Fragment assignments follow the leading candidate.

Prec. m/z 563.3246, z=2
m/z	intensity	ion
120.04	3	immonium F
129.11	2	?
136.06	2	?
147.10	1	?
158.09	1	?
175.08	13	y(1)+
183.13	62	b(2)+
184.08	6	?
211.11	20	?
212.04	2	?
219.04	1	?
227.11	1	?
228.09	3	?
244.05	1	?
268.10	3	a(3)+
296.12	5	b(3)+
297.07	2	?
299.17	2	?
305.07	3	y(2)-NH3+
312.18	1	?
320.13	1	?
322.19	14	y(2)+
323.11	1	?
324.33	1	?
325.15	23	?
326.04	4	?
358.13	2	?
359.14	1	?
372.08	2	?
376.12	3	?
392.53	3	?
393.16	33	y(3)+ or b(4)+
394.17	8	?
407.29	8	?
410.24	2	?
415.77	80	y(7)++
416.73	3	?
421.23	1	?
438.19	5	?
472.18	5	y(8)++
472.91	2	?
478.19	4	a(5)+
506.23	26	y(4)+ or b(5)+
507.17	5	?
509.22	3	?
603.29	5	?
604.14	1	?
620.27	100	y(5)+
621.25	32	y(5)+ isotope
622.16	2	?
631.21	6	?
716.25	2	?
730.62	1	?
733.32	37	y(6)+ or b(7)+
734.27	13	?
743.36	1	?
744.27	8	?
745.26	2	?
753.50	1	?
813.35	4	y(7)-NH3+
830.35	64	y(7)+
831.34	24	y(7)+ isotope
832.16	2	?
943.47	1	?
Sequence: [Gln->pyro-Glu]-QALPINLAFR - 99%
Mods: cyclisation to pyroglutamate on the N-terminus | Formula: C53H84N14O13 | Error: +0.4 ppm | Explained intensity: 75% | Source protein: Interleukin enhancer-binding factor 2 homolog (CG5641, Q9VG73) | Protein's organism: Drosophila melanogaster | Residues whose order the peaks leave open: Q1-A2, P4-I5, N6-A8

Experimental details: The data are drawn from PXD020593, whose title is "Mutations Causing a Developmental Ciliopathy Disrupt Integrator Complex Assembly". Species in the dataset: Drosophila melanogaster and Homo sapiens. Nuclear extracts, anti-FLAG agarose immunoprecipitation, S-Trap digestion with trypsin; nanoLC-MS/MS on C18 PepMap column, Orbitrap Fusion, positive mode top-speed DDA with ion-trap CID MS/MS, label free. Protein digestion was performed with trypsin. Mass spectrometer used: Orbitrap Fusion. Low-resolution MS/MS; allow 0.5 m/z on fragment masses.